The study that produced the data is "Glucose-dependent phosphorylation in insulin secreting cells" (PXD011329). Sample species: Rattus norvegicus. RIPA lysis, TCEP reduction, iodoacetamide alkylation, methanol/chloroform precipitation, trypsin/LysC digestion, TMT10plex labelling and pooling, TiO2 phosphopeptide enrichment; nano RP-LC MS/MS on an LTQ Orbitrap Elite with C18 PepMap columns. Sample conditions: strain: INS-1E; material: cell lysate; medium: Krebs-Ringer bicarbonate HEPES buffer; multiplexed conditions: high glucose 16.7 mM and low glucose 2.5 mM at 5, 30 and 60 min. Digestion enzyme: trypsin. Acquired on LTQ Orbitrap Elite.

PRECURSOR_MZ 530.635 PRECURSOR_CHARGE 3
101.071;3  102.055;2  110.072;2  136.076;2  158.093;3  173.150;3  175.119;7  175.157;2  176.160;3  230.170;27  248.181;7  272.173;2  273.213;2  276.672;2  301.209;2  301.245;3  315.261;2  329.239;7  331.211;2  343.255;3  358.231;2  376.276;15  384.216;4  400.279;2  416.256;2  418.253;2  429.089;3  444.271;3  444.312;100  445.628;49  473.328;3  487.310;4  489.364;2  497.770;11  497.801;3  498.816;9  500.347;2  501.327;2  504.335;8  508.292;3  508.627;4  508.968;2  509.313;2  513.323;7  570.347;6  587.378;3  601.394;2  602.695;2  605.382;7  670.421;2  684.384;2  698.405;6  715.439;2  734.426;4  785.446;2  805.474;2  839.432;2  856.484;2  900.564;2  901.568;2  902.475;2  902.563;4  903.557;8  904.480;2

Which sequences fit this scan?
[TMT6plex]-VPSGQSAETQK[TMT6plex] (confident, 99%)

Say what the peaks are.
y(1): 376.276
y(2): 504.335
y(3): 605.382
y(4): 734.426
b(1): 329.239
b(3): 513.323
b(4): 570.347
b(5): 698.405
y(2)-NH3: 487.310
y(3)-H2O: 587.378
a(1): 301.245
imm Q: 101.071
imm E: 102.055
intact tag: 230.170

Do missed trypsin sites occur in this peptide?
No site was missed.

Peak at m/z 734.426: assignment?
m/z 734.426 is y(4): the last 4 residues (ETQK), charge 1+.

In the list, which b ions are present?
b1, b3, b4 and b5.

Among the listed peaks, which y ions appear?
y1, y2, y3 and y4.